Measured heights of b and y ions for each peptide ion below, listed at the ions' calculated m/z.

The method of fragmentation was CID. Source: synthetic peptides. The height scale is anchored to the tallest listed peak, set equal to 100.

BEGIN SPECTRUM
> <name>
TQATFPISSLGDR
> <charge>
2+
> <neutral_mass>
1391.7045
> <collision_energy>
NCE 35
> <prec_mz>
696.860
|Product m/z|intensity|Annotation|
|---|---|---|
|230.114|9|b2|
|290.146|1|y2|
|301.151|6|b3|
|347.167|3|y3|
|374.203|1|y7++|
|402.198|6|b4|
|422.730|1|y8++|
|460.251|4|y4|
|496.264|2|y9++|
|547.283|10|y5|
|549.267|17|b5|
|582.306|2|y11++|
|634.315|10|y6|
|646.320|2|b6|
|646.336|2|y12++|
|747.400|2|y7|
|759.404|4|b7|
|844.452|100|y8|
|846.436|4|b8|
|933.468|1|b9|
|991.521|24|y9|
|1046.552|1|b10|
|1092.568|19|y10|
|1103.573|1|b11|
|1163.605|29|y11|
|1218.600|1|b12|
END SPECTRUM

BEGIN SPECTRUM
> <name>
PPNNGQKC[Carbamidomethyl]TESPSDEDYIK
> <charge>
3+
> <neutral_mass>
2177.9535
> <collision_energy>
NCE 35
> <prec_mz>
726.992
|Product m/z|intensity|Annotation|
|---|---|---|
|212.134|1|y3++|
|260.197|2|y2|
|309.156|4|b3|
|334.169|1|y5++|
|423.199|29|b4|
|423.260|29|y3|
|435.198|3|y7++|
|448.706|12|b8++|
|480.220|7|b5|
|483.724|24|y8++|
|499.230|7|b9++|
|527.240|8|y9++|
|538.287|10|y4|
|563.751|21|b10++|
|607.267|22|b11++|
|608.279|37|b6|
|642.286|8|y11++|
|655.793|6|b12++|
|667.330|33|y5|
|699.309|15|b13++|
|736.374|25|b7|
|756.823|44|b14++|
|782.357|11|y6|
|786.348|8|y13++|
|821.344|11|b15++|
|869.389|23|y7|
|878.858|81|b16++|
|878.888|81|y15++|
|896.404|7|b8|
|960.389|25|b17++|
|966.441|100|y8|
|997.452|3|b9|
|1041.458|20|y18++|
|1053.474|66|y9|
|1126.495|9|b10|
|1182.516|17|y10|
|1213.527|9|b11|
|1283.564|14|y11|
|1310.579|1|b12|
|1397.611|1|b13|
|1443.594|3|y12|
|1512.638|1|b14|
|1641.681|1|b15|
END SPECTRUM

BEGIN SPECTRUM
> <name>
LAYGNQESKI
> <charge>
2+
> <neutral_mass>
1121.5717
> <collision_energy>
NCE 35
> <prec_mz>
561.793
|Product m/z|intensity|Annotation|
|---|---|---|
|185.128|7|b2|
|260.197|7|y2|
|347.229|9|y3|
|348.192|7|b3|
|359.690|1|y6++|
|388.201|1|y7++|
|405.213|3|b4|
|469.733|100|y8++|
|476.271|5|y4|
|496.246|20|b9++|
|505.251|9|y9++|
|519.256|4|b5|
|604.330|2|y5|
|647.315|5|b6|
|718.373|8|y6|
|775.394|25|y7|
|776.357|16|b7|
|863.389|11|b8|
|938.458|41|y8|
|991.484|9|b9|
|1009.495|5|y9|
END SPECTRUM

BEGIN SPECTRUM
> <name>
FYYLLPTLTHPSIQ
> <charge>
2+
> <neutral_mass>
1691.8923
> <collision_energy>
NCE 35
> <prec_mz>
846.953
|Product m/z|intensity|Annotation|
|---|---|---|
|260.160|1|y2|
|311.139|2|b2|
|347.193|1|y3|
|398.222|1|y7++|
|444.245|3|y4|
|474.202|6|b3|
|497.272|1|y9++|
|581.304|2|y5|
|587.286|14|b4|
|610.356|1|y11++|
|682.352|6|y6|
|691.888|4|y12++|
|700.370|41|b5|
|717.377|1|b12++|
|773.919|1|b13++|
|795.436|3|y7|
|797.423|2|b6|
|896.484|1|y8|
|898.471|2|b7|
|993.536|100|y9|
|1011.555|4|b8|
|1106.620|12|y10|
|1112.603|2|b9|
|1219.704|4|y11|
|1249.662|4|b10|
|1346.714|1|b11|
|1382.768|1|y12|
|1433.746|1|b12|
|1545.831|1|y13|
|1546.830|2|b13|
END SPECTRUM

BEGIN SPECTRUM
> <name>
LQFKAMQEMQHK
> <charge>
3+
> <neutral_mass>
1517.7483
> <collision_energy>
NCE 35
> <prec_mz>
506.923
|Product m/z|intensity|Annotation|
|---|---|---|
|147.113|1|y1|
|206.619|1|y3++|
|242.150|9|b2|
|259.160|1|b4++|
|272.139|1|y4++|
|284.172|1|y2|
|336.660|1|y5++|
|360.199|1|b6++|
|389.218|2|b3|
|400.690|1|y6++|
|412.230|2|y3|
|424.228|1|b7++|
|466.210|2|y7++|
|488.750|7|b8++|
|501.728|1|y8++|
|517.313|1|b4|
|543.271|4|y4|
|565.776|5|y9++|
|588.350|2|b5|
|618.299|1|b10++|
|639.310|100|y10++|
|672.313|6|y5|
|686.829|5|b11++|
|703.339|13|y11++|
|719.391|1|b6|
|800.372|2|y6|
|847.449|1|b7|
|931.412|1|y7|
|976.492|1|b8|
|1002.450|2|y8|
|1107.533|1|b9|
|1130.545|1|y9|
|1235.591|1|b10|
END SPECTRUM

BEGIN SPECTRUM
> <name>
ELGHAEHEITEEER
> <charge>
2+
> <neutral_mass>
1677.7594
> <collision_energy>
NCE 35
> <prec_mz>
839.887
|Product m/z|intensity|Annotation|
|---|---|---|
|300.155|1|b3|
|304.162|17|y2|
|433.204|14|y3|
|437.214|8|b4|
|452.201|2|b8++|
|453.214|3|y7++|
|508.251|13|b5|
|559.267|6|b10++|
|562.247|11|y4|
|586.265|5|y9++|
|621.784|10|y10++|
|637.294|11|b6|
|663.294|32|y5|
|688.310|7|b12++|
|690.313|48|y11++|
|718.824|46|y12++|
|752.831|8|b13++|
|774.353|16|b7|
|775.366|100|y13++|
|776.378|76|y6|
|903.396|13|b8|
|905.421|31|y7|
|1016.480|13|b9|
|1042.480|51|y8|
|1117.527|2|b10|
|1171.523|46|y9|
|1242.560|48|y10|
|1246.570|10|b11|
|1375.612|14|b12|
|1379.619|2|y11|
|1436.640|1|y12|
|1504.655|7|b13|
END SPECTRUM

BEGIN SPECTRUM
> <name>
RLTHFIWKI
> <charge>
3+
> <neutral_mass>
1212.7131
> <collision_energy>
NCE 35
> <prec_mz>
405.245
|Product m/z|intensity|Annotation|
|---|---|---|
|132.102|23|y1|
|186.124|1|b3++|
|254.653|32|b4++|
|260.197|6|y2|
|270.192|11|b2|
|280.184|2|y4++|
|328.187|100|b5++|
|353.718|30|y5++|
|371.240|9|b3|
|384.729|27|b6++|
|422.247|2|y6++|
|446.276|33|y3|
|472.771|1|y7++|
|477.769|27|b7++|
|508.299|68|b4|
|529.313|1|y8++|
|541.817|46|b8++|
|559.360|33|y4|
|655.367|8|b5|
|706.429|18|y5|
|768.452|24|b6|
|954.531|10|b7|
|1057.619|1|y8|
END SPECTRUM

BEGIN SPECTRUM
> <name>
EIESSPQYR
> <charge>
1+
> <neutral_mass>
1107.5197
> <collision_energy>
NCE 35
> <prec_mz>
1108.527
|Product m/z|intensity|Annotation|
|---|---|---|
|338.182|1|y2|
|372.177|1|b3|
|459.209|1|b4|
|466.241|1|y3|
|546.241|34|b5|
|563.294|21|y4|
|643.293|1|b6|
|650.326|11|y5|
|737.358|100|y6|
|771.352|1|b7|
|866.400|4|y7|
|934.415|2|b8|
|979.484|58|y8|
END SPECTRUM